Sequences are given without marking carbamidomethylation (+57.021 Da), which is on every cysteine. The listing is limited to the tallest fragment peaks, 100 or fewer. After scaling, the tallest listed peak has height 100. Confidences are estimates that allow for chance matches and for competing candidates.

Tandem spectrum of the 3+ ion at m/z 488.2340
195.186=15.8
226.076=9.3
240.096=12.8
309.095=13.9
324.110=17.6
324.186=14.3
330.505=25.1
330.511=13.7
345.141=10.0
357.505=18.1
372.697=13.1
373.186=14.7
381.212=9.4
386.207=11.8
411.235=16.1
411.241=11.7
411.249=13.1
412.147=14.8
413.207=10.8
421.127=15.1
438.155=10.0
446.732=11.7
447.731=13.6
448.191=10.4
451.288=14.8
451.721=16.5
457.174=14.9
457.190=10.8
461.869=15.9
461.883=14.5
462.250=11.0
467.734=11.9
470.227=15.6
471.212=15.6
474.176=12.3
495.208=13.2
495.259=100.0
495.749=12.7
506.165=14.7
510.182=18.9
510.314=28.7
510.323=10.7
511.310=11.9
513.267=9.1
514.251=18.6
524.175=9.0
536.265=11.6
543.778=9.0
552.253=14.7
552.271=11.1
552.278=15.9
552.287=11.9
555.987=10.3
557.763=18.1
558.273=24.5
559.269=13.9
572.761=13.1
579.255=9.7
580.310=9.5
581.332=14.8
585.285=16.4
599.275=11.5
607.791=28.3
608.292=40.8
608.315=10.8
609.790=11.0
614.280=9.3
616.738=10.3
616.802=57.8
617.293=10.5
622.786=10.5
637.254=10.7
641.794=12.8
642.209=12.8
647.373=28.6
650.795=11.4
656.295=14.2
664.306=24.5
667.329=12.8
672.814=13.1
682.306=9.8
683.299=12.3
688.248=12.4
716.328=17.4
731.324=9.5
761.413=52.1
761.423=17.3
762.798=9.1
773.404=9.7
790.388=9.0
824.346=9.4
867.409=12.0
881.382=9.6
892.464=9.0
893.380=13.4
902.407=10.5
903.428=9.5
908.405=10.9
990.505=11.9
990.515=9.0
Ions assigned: y3 = 411.249 | y4 = 510.314 | y5 = 647.373 | y5++ = 324.186 | y6 = 761.413 | y6++ = 381.212 | y7 = 892.464 | y7++ = 446.732 | y8++ = 495.259 | y9++ = 552.278 | y10++ = 616.802 | y11++ = 667.329 | b4 = 474.176 | y6-NH3++ = 372.697 | y10-H2O++ = 607.791 | y10-NH3++ = 608.292 | internal TEN = 345.141 | internal PMNHVH = 716.328
Sequence: ETENPMNHVHVR (confident)
Modifications: none; Formula: C60H95N21O20S; Monoisotopic mass: 1461.6783 Da; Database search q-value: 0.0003; Protein: PhzF family phenazine biosynthesis protein (NEF87_003860, A0ABY6HVL9); Protein positions: 216-227; Protein's organism: Candidatus Lokiarchaeum; Measured neutral mass: 1461.680 Da; Order not fixed by the main ion series: H10-R12

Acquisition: The sample material stems from Candidatus Lokiarchaeum ossiferum. The sample: material: formaldehyde-crosslinked cell lysate; treatment: IgG beads (control); extract: immunoprecipitation, on-bead digest. Cleaved with trypsin. Mass spectrometer: timsTOF HT.